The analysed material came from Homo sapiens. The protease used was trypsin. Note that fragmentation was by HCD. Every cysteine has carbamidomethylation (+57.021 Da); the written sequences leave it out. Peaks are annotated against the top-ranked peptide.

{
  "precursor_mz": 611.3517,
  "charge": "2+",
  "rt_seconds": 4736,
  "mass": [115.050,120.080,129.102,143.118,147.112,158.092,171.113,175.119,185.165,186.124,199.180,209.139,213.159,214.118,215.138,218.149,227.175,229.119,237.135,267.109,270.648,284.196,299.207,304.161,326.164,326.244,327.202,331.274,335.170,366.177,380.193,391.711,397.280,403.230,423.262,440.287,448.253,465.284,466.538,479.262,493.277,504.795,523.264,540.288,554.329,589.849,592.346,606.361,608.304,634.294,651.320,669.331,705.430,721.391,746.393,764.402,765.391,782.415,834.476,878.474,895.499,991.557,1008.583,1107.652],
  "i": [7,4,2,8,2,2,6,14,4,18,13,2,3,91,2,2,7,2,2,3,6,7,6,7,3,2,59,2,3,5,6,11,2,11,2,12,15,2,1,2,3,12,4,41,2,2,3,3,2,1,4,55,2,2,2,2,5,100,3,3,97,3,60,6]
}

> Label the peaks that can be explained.
175.119 y1+ +R, 304.161 y2+ +E, 403.230 y3+ +V, 540.288 y4+ +H, 669.331 y5+ +E, 335.170 y5++, 782.415 y6+ +L, 391.711 y6++, 895.499 y7+ +L, 448.253 y7++, 1008.583 y8+ +L, 504.795 y8++, 1107.652 y9+ +V, 554.329 y9++, 115.050 b1+ +(carb)-A, 214.118 b2+ +V, 327.202 b3+ +L, 440.287 b4+ +L, 158.092 y1-NH3+, 523.264 y4-NH3+, 651.320 y5-H2O+, 326.164 y5-H2O++, 764.402 y6-H2O+, 765.391 y6-NH3+, 878.474 y7-NH3+, 991.557 y8-NH3+, 186.124 a2+, 299.207 a3+, 185.165 internal-VL-CO, 199.180 internal-LL-CO, 209.139 internal-HV-CO, 213.159 internal-VL, 227.175 internal-LL, 229.119 internal-VE, 237.135 internal-HV, 267.109 internal-EH, 326.244 internal-VLL, 366.177 internal-EHV, 380.193 internal-LEH, 479.262 internal-LEHV, 493.277 internal-LLEH

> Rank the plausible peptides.
(carb)-AVLLLEHVER
Chance of being right: 0.99
Close rivals: -

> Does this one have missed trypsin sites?
No site was missed.